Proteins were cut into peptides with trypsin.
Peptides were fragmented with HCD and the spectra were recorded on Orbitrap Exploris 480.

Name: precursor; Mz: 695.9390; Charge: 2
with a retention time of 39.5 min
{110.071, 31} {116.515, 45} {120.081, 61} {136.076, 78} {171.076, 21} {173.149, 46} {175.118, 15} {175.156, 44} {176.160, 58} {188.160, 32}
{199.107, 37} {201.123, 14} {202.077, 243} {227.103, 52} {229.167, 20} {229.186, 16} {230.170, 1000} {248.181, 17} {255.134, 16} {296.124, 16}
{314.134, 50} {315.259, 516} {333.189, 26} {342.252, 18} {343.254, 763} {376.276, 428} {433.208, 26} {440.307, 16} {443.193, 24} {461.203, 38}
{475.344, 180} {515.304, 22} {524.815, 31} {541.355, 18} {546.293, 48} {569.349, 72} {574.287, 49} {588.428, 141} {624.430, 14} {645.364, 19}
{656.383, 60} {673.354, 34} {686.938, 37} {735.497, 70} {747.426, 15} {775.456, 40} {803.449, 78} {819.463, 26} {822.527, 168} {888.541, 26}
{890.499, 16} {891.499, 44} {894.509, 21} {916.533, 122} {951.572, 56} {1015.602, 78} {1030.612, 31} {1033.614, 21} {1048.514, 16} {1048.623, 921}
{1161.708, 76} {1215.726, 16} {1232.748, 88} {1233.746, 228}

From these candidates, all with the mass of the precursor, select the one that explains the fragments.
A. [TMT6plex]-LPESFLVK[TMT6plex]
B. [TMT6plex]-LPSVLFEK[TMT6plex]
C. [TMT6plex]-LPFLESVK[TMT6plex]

A: [TMT6plex]-LPESFLVK[TMT6plex]. How many b and y ions does each candidate match? 15 for A, 7 for B and 9 for C.

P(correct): 0.99
Fragment annotation: {"imm F": 120.081, "internal-PE-CO": 199.107, "internal-PE": 227.103, "whole tag": 230.170, "internal-PES-H2O": 296.124, "internal-PES": 314.134, "a1+": 315.259, "b1+": 343.254, "y1+": 376.276, "b2+": 440.307, "internal-PESF": 461.203, "y2+": 475.344, "y7++": 524.815, "a3+": 541.355, "b3+": 569.349, "internal-PESFL": 574.287, "y3+": 588.428, "b4+": 656.383, "internal-PESFLV": 673.354, "parent-H2O++": 686.938, "y4+": 735.497, "a5+": 775.456, "b5+": 803.449, "y5+": 822.527, "a6+": 888.541, "b6+": 916.533, "y6+": 951.572, "b7+": 1015.602, "y7-H2O+": 1030.612, "y7+": 1048.623}